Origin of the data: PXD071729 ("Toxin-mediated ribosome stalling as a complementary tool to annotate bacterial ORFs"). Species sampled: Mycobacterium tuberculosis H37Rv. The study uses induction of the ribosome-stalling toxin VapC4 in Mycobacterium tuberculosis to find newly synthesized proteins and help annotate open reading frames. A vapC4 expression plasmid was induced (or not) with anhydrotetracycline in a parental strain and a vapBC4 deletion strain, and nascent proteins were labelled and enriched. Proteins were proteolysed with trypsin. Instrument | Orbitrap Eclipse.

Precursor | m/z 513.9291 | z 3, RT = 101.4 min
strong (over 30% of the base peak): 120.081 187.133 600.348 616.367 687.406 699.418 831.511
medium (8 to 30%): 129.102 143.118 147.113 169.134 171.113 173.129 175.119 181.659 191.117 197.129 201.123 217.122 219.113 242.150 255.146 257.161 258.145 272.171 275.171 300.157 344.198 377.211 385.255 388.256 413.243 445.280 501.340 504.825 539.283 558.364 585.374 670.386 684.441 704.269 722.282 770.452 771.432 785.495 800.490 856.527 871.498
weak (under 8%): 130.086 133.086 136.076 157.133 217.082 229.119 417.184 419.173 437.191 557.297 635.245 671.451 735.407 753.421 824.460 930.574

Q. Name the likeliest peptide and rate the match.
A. FAMSESSLADLLQK
Est. probability: 99%
Competing matches: none

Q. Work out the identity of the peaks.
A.
m/z 120.081: F immonium
m/z 129.102: y1-H2O
m/z 130.086: y1-NH3
m/z 147.113: y1
m/z 191.117: a2
m/z 219.113: b2
m/z 257.161: y2-H2O
m/z 258.145: y2-NH3
m/z 275.171: y2
m/z 300.157: LAD internal
m/z 388.256: y3
m/z 413.243: LADL internal
m/z 419.173: b4-H2O
m/z 437.191: b4
m/z 501.340: y4
m/z 616.367: y5
m/z 635.245: b6-H2O
m/z 687.406: y6
m/z 722.282: b7-H2O
m/z 800.490: y7
Probable second peptide in the scan: LGTDGLLTAVSQLPR/3 at m/z 514.29, with b2 171.113, y1 175.119, y2 272.171, y3 385.255, b6 557.297, y5 600.348, y6 699.418, y7 770.452, y8 871.498